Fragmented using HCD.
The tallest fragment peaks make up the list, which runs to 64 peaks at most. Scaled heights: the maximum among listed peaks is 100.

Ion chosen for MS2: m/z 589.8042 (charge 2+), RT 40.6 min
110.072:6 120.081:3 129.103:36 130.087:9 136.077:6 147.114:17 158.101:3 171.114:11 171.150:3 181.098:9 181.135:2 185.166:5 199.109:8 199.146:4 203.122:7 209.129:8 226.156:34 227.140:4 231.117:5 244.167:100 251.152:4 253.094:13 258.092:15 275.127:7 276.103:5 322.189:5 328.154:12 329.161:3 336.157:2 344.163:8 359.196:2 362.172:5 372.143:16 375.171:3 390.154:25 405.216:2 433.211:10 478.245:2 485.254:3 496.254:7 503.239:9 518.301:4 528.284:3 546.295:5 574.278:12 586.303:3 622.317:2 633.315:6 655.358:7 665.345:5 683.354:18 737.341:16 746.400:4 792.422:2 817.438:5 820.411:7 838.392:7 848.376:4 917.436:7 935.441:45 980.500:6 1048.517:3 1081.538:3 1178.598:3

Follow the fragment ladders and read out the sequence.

The uncharged mass of the precursor at m/z 589.8042 (2+) is 1177.594 Da.

With water plus a proton (19.018) as the starting point, the y ladder from the C-terminus reads:
y1 147.114: +128.096 = K
y2 244.167: +97.053 = P
y3 359.196: +115.029 = D
y4 496.254: +137.058 = H
y5 633.315: +137.061 = H
y6 746.400: +113.085 = L/I
y7 817.438: +71.038 = A
y8 980.500: +163.062 = Y
y9 1081.538: +101.038 = T
Beyond the last y ion, up to the whole peptide (MH+): 97.06 = P

The b series goes from the N-terminus, and its starting value is a proton (1.007):
b2 199.109: +198.102 = maybe P + T; order not shown
b3 362.172: +163.063 = Y
b4 433.211: +71.039 = A
b5 546.295: +113.084 = L/I
b6 683.354: +137.059 = H
b7 820.411: +137.057 = H
b8 935.441: +115.030 = D
From the last b ion to the whole peptide (MH+, less water): 225.15 = maybe K + P; order not shown

Peptide: PTYALHHDPK | calculated mass: 1177.588 Da. The ladders do not distinguish L from I.

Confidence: 99%
What each peak is: 110.07 [imm H] | 129.10 [y1-H2O] | 130.09 [y1-NH3] | 136.08 [imm Y] | 147.11 [y1] | 171.11 [a2] | 181.10 [b2-H2O] | 199.11 [b2] | 226.16 [y2-H2O] | 227.14 [y2-NH3] | 244.17 [y2] | 251.15 [internal-LH] | 253.09 [internal-HD] | 275.13 [internal-HH] | 322.19 [internal-ALH] | 336.16 [internal-TYA] | 344.16 [b3-H2O] | 359.20 [y3] | 362.17 [b3] | 390.15 [internal-HHD] | 405.22 [a4] | 433.21 [b4] | 478.25 [y4-H2O] | 485.25 [internal-YALH] | 496.25 [y4] | 503.24 [internal-LHHD] | 518.30 [a5] | 528.28 [b5-H2O] | 546.30 [b5] | 633.32 [y5] | 655.36 [a6] | 665.35 [b6-H2O] | 683.35 [b6] | 746.40 [y6] | 792.42 [a7] | 817.44 [y7] | 820.41 [b7] | 917.44 [b8-H2O] | 935.44 [b8] | 980.50 [y8] | 1081.54 [y9] | 1178.60 [parent]